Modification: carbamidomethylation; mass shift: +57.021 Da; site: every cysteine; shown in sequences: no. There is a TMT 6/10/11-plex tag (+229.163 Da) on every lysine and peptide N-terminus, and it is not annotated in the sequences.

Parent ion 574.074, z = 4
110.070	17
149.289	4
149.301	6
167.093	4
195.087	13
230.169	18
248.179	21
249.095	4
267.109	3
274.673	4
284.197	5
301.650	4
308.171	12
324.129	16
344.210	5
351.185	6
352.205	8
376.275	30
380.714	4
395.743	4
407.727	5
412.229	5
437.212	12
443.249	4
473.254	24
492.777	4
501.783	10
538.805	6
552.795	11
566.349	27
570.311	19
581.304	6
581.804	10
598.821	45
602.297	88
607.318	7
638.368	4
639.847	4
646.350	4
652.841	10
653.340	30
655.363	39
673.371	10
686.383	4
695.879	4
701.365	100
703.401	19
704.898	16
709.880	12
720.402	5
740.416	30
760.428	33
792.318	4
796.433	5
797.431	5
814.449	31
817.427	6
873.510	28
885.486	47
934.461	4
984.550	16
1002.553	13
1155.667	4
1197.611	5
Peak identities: 376.275 = y1, 566.349 = y2, 703.401 = y3, 352.205 = y3++, 760.428 = y4, 380.714 = y4++, 873.510 = y5, 1002.553 = y6, 501.783 = y6++, 570.311 = y7++, 598.821 = y8++, 655.363 = y9++, 704.898 = y10++, 740.416 = y11++, 344.210 = b1, 473.254 = b2, 602.297 = b3, 701.365 = b4, 814.449 = b5, 885.486 = b6, 984.550 = b7, 686.383 = y3-NH3, 492.777 = y6-H2O++, 796.433 = b5-H2O, 673.371 = a4, 167.093 = internal-GH-CO, 195.087 = internal-GH, 267.109 = internal-HE, 284.197 = internal-VLA, 308.171 = internal-LGH, 324.129 = internal-GHE, 437.212 = internal-LGHE, 110.070 = imm H, 230.169 = tag ion, 797.431 = b5-H2O 13C
Leading candidate: NEEVLAVLGHELGHW[+3.9949]K
Posterior probability: 0.90
Lower-ranked matches: n/a
Modifications: oxidation to kynurenine on W15
Calculated mass: 2292.2632 Da
Intensity explained: 79%
Bonds covered: 15 of 15
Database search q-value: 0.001
Neutral mass: 2292.267 Da
Order not shown by the fragments: none

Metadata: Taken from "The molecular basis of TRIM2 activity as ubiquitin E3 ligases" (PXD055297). The study covers Homo sapiens and Mus musculus. The study identifies ubiquitination substrates of the E3 ligase TRIM2 with ubiquitin-specific proximity labelling and TMT proteomics in transfected HEK293-T cells, maps TMEM106B ubiquitination sites and interactors, and profiles the full proteome of wild type versus TRIM2/TRIM3 double knockout mouse stem cell-derived neurons. Recorded for this sample: method: TMT isobaric labelling, high pH reversed-phase fractionation, nanoLC-MS/MS DDA; fraction: fraction 3. The digestion used trypsin. Fragmentation = HCD.